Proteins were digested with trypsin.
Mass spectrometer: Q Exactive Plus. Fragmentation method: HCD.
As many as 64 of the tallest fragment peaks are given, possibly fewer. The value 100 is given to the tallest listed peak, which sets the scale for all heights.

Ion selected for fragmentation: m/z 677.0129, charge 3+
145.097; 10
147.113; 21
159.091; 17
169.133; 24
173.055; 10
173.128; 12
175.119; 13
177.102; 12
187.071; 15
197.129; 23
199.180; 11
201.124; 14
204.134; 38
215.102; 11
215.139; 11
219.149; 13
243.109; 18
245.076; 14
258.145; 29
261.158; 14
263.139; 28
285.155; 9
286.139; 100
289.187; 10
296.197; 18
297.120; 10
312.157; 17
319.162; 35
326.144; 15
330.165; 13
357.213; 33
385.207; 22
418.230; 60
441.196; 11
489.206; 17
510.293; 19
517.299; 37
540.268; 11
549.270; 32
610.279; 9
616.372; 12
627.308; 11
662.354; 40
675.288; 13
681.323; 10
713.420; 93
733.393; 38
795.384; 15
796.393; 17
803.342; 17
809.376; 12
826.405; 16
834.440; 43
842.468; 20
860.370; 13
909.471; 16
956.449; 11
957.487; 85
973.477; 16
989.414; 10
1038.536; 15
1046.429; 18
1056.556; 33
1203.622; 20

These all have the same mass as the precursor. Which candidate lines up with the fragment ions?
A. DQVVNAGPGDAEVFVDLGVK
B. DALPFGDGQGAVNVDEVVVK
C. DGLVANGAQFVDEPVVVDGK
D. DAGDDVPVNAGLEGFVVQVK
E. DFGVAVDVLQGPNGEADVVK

It's C: DGLVANGAQFVDEPVVVDGK. The number of matched b and y ions is 3 for A, 4 for B, 18 for C, 3 for D and 3 for E.

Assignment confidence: 99%
Fragment assignments: {"147.113": "y1", "169.133": "internal-PV-CO", "173.055": "b2", "197.129": "internal-PV", "204.134": "y2", "215.102": "internal-VD", "243.109": "internal-ANG", "245.076": "internal-DE", "258.145": "a3", "285.155": "internal-VAN", "286.139": "b3", "296.197": "internal-PVV", "319.162": "y3", "357.213": "y7++", "385.207": "b4", "418.230": "y4", "441.196": "internal-VDEP", "510.293": "internal-PVVVD", "517.299": "y5", "610.279": "b7-NH3", "616.372": "y6", "627.308": "b7", "681.323": "b8-NH3", "713.420": "y7", "809.376": "b9-NH3", "826.405": "b9", "842.468": "y8", "956.449": "b10-NH3", "957.487": "y9", "973.477": "b10", "1056.556": "y10", "1203.622": "y11"}